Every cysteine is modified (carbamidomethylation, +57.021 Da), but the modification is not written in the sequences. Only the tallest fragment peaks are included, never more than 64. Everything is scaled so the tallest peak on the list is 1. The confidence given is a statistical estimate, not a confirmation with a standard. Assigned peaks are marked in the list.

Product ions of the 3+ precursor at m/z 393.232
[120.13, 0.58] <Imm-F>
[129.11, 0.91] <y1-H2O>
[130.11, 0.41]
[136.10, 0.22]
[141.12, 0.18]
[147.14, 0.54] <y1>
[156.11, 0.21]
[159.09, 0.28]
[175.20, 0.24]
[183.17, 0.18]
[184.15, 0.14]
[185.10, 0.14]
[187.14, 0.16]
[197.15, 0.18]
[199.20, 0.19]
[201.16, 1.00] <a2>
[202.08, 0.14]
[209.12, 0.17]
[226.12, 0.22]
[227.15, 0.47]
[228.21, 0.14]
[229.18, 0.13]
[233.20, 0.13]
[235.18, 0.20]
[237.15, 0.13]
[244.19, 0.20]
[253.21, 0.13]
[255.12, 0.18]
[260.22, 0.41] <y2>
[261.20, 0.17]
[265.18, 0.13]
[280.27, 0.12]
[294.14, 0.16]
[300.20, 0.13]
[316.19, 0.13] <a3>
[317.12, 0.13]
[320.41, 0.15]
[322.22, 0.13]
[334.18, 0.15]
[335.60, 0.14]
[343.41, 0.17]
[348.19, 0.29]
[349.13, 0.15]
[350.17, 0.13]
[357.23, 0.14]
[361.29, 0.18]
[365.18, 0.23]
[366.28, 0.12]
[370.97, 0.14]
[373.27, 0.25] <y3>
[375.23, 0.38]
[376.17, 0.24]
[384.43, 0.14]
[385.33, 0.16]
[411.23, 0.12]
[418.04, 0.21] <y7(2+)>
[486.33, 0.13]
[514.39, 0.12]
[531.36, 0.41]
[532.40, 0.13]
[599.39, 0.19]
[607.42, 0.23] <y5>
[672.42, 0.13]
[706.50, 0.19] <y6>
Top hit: DLDKVSFLLK (98%)
Theoretical neutral mass: 1176.6754 Da | Intensity explained: 31% | Bonds covered: 6 of 9 | Measured neutral mass: 1176.674 Da

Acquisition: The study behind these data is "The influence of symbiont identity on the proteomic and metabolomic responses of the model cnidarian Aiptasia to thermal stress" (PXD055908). Sample source (organism): Exaiptasia diaphana. Sample details: material: host tissue fraction (symbionts removed). Protein digestion was performed with trypsin. The instrument in this experiment was Orbitrap Fusion Lumos; ions were fragmented by HCD. Fragments were measured at unit resolution, so match them within 0.5 m/z.